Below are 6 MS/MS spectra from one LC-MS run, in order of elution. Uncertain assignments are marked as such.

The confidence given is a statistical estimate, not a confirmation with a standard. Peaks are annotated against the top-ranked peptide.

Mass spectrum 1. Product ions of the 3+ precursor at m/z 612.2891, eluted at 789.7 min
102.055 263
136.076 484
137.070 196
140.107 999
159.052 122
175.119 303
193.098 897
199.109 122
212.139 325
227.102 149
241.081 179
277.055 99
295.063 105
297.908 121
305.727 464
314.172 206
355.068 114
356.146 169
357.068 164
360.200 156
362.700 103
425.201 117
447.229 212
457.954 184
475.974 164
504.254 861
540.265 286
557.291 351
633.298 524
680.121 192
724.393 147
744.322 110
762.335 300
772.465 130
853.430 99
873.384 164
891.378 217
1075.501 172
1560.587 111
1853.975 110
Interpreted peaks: 175.119 y1 +R, 360.200 y3 +AN, 447.229 y4 +S, 504.254 y5 +G, 633.298 y6 +E, 762.335 y7 +E, 891.378 y8 +E, 1075.501 y9 +K(+56.03), 744.322 y7-H2O, 873.384 y8-H2O, 193.098 a2, 199.109 int(PE-CO), 227.102 int(PE), 314.172 int(EK(+56.03)), 356.146 int(PEE), 540.265 int(PEEK(+56.03)), 724.393 int(PEEK(+56.03)K(+56.03)), 853.430 int(PEEK(+56.03)K(+56.03)E), 102.055 imm(E), 136.076 imm(Y)
Call: GYPEEK(+56.03)K(+56.03)EEEGSANR
Certainty: 0.90
Other possibilities: none
Intensity explained: 57% | Bonds covered: 8 of 14 | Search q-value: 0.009 | From protein: Chromogranin-A (CHGA, P10645) | Neutral mass: 1833.845 Da | Residues the ladder does not order: G1-K6, A13-N14

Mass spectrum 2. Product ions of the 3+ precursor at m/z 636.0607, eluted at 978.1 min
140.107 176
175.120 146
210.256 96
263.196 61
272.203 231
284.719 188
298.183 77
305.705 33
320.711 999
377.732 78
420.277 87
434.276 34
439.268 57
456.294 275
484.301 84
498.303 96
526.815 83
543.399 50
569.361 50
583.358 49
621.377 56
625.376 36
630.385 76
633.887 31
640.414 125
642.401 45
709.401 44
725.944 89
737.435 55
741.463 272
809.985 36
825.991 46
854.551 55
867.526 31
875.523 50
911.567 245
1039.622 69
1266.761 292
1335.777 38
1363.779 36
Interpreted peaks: 175.120 y1 +R, 640.414 y5, 320.711 y5 2+, 867.526 y7 +NL, 434.276 y7 2+, 305.705 b6 2+, 1039.622 b11, 1266.761 b13 +NL, 633.887 b13 2+, 1363.779 b14 +P, 625.376 b13-NH3 2+, 630.385 precursor-NH3 3+
Call: IIGAVRTLGSANLPLAK(+56.03)R
Certainty: 0.25
Other possibilities: none
Neutral mass: 1905.160 Da

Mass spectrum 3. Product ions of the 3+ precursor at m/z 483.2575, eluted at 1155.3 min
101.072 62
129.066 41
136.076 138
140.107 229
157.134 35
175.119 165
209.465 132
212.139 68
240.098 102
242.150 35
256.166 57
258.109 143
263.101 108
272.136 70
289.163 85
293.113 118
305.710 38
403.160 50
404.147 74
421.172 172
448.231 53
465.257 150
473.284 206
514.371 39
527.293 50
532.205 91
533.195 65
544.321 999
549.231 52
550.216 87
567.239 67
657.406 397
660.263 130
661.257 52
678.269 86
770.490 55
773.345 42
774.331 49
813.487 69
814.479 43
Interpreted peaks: 175.119 y1 +R, 289.163 y2 +N, 473.284 y3 +K(+56.03), 544.321 y4 +A, 657.406 y5 +I, 770.490 y6 +L, 258.109 b2 +QE, 421.172 b3 +Y, 550.216 b4 +E, 678.269 b5 +Q, 272.136 y2-NH3, 527.293 y4-NH3, 240.098 b2-H2O, 403.160 b3-H2O, 404.147 b3-NH3, 532.205 b4-H2O, 660.263 b5-H2O, 773.345 b6-H2O, 774.331 b6-NH3, 101.072 a1, 242.150 int(QL), 256.166 int(AK(+56.03)), 293.113 int(EY), 136.076 imm(Y)
Call: QEYEQLIAK(+56.03)NR
Certainty: 0.90
Other possibilities: none
Intensity explained: 74% | Bonds covered: 9 of 10 | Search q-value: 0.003 | From protein: Keratin, type I cytoskeletal 9 (KRT9, P35527) | Neutral mass: 1446.751 Da | Residues the ladder does not order: Q1-E2

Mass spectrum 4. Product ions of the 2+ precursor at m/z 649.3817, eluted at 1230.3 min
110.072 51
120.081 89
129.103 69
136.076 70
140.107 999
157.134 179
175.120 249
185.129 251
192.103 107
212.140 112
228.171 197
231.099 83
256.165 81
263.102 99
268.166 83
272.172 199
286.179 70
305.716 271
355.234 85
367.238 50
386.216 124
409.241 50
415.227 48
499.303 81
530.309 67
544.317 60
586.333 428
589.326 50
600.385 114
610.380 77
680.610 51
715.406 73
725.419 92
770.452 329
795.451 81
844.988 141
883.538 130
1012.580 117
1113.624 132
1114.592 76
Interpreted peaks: 175.120 y1 +R, 272.172 y2 +P, 386.216 y3 +N, 499.303 y4 +L, 586.333 y5 +S, 770.452 y6 +K(+56.03), 883.538 y7 +L, 1012.580 y8 +E, 1113.624 y9 +T, 185.129 b2 +LA, 286.179 b3 +T, 268.166 b3-H2O, 157.134 a2, 231.099 int(TE)
Call: LATELK(+56.03)SLNPR
Certainty: 0.90
Other possibilities: none
Intensity explained: 43% | Bonds covered: 9 of 10 | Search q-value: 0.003 | From protein: Myeloperoxidase (MPO, P05164) | Neutral mass: 1296.749 Da | Residues the ladder does not order: L1-A2

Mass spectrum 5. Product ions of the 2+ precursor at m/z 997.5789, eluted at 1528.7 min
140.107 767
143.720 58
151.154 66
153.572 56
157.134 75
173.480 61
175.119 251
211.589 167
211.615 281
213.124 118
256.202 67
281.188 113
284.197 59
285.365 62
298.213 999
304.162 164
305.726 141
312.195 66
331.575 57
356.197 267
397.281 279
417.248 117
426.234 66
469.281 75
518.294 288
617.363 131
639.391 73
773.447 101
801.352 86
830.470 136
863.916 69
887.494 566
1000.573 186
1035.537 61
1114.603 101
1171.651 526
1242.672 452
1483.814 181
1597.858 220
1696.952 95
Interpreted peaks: 175.119 y1 +R, 304.162 y2 +E, 417.248 y3 +I, 518.294 y4 +T, 617.363 y5 +V, 773.447 y7 +GV, 830.470 y8 +G, 887.494 y9 +G, 1000.573 y10 +L, 1114.603 y11 +N, 1171.651 y12 +G, 1242.672 y13 +A, 1483.814 y15 +GK(+56.03), 1597.858 y16 +N, 1696.952 y17 +V, 298.213 b2 +IK(+56.03), 397.281 b3 +V, 281.188 b2-NH3, 256.202 int(K(+56.03)V-CO), 284.197 int(K(+56.03)V)
Call: IK(+56.03)VNGK(+56.03)AGNLGGGVVTIER
Certainty: 0.90
Other possibilities: none
Intensity explained: 65% | Bonds covered: 15 of 18 | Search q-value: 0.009 | From protein: Large ribosomal subunit protein eL22 (RPL22, P35268) | Neutral mass: 1993.143 Da | Residues the ladder does not order: I1-K2, G5-K6, G13-V14

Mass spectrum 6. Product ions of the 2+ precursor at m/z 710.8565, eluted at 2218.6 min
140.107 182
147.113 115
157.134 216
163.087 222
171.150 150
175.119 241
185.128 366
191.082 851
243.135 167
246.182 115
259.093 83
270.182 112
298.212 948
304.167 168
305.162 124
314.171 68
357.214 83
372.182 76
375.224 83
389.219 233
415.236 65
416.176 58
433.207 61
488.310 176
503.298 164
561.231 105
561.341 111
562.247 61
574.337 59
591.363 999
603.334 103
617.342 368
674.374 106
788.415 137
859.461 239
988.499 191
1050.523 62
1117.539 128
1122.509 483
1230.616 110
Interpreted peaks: nothing assigned
Call: unidentified
Neutral mass: 1419.698 Da

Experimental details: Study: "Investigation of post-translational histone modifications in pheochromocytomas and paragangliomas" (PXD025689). organism=Homo sapiens. Sample conditions: extract: histone enrichment, propionylation and phenyl isocyanate derivatisation. Proteins were subjected to digestion with trypsin. Mass spectrometer: Q Exactive HF.